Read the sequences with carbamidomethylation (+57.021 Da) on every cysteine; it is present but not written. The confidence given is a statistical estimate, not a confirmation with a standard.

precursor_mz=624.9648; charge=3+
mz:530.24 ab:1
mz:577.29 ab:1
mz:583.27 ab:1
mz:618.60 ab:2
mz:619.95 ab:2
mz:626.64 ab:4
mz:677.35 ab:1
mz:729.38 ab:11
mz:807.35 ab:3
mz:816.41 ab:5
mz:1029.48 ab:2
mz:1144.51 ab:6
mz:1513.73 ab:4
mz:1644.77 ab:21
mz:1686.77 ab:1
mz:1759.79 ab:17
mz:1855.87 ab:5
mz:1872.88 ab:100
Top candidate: IDMCK[Lactyl]HSLSPEQDIK
Probability correct: 0.90
Calculated mass: 1871.8757 Da
Precursor mass error: -1.7 ppm
Intensity explained: 91%
Fragment matches:
mz,ion
729.38,y6
816.41,y7
577.29,y10(2+)
677.35,y11(2+)
1513.73,y12
1644.77,y13
1759.79,y14
1144.51,b9
807.35,b13(2+)
1872.88,parent
583.27,internal PEQDI

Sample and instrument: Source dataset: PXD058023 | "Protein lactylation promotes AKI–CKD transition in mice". Species of origin: Mus musculus. Recorded for this sample: material: kidney. The sample was digested using trypsin. Run on timsTOF Pro. These are deconvoluted peaks, so an ion of higher charge, the precursor included, can appear at its 1+ m/z.